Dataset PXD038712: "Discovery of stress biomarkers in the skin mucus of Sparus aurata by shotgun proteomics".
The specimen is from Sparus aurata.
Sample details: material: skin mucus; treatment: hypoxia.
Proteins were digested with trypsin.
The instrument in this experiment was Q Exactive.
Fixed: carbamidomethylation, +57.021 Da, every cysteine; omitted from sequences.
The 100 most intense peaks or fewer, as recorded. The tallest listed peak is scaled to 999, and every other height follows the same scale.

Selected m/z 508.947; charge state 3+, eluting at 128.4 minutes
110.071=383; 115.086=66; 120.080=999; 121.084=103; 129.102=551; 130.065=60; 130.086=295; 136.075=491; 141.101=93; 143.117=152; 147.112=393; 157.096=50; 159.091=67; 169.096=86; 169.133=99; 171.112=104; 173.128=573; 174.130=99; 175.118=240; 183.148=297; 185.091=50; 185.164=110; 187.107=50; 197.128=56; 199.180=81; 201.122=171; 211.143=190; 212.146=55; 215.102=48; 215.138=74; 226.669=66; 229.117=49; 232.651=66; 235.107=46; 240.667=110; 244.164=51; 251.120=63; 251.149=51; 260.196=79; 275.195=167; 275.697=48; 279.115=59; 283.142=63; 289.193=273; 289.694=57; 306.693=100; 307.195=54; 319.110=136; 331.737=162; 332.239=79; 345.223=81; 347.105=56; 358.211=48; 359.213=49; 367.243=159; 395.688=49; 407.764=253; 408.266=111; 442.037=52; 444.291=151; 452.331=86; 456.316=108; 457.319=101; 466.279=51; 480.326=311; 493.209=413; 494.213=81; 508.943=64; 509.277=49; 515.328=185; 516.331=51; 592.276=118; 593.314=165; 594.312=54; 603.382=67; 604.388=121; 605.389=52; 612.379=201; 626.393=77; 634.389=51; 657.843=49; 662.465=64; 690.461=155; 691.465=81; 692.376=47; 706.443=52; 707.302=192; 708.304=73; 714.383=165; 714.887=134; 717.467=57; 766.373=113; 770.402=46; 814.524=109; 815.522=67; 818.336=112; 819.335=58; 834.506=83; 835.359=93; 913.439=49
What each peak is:
175.118  y1
345.223  y3
444.291  y4
515.328  y5
612.379  y6
306.693  y6 2+
766.373  b6
913.439  b7
508.943  precursor 3+
120.080  immonium F
121.084  immonium F isotope
307.195  y6 2+ isotope
509.277  precursor 3+ isotope
516.331  y5 isotope
Best match: KFFEVDFPAVVAR
Probability correct: 0.99
Modified residues: none
Formula: C74H109N17O18
Calculated monoisotopic mass: 1523.8136 Da
Protein match: Leucine carboxyl methyltransferase 1 (LCMT1, A0A671VJK4)
Species: Sparus aurata